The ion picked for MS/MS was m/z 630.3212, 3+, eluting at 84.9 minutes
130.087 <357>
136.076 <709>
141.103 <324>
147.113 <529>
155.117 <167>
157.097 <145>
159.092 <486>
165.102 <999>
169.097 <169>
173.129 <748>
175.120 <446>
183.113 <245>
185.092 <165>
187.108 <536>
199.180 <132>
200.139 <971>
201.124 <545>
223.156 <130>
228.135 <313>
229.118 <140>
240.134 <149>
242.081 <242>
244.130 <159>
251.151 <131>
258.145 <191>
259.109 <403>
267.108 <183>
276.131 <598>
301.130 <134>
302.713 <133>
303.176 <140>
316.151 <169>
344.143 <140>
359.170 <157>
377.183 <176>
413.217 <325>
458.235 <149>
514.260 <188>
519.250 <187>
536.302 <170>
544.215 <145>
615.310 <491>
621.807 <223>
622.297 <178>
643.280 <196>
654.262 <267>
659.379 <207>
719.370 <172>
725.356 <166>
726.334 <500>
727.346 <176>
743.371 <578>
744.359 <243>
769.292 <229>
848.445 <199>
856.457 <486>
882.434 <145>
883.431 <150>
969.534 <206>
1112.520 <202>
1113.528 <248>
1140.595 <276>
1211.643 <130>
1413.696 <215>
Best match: FQTVDSAGNLIQTTHEK
Reliability: secure
Alternatives: nothing close
Formula: C81H129N23O29; Calculated mass: 1887.9327 Da; Explained intensity: 34%; Order not fixed by the main ion series: F1-Q2, D5-S6, G8-N9, H15-E16
Ion assignments:
y1 +K	147.113
y3 +HE	413.217
y4 +T	514.260
y5 +T	615.310
y6 +Q	743.371
y7 +I	856.457
y8 +L	969.534
y10 +GN	1140.595
y11 +A	1211.643
y13 +DS	1413.696
b2 +FQ	276.131
b3 +T	377.183
y1-NH3	130.087
y2-H2O	258.145
y6-H2O	725.356
y6-NH3	726.334
b2-NH3	259.109
b3-H2O	359.170
b4-H2O	458.235
internal-TVD	316.151

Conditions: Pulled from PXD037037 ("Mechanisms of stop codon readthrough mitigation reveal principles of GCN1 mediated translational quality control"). The study covers Caenorhabditis elegans and Homo sapiens. Proteolytic enzyme: trypsin. Fragment spectra were generated by HCD and measured on Q Exactive HF.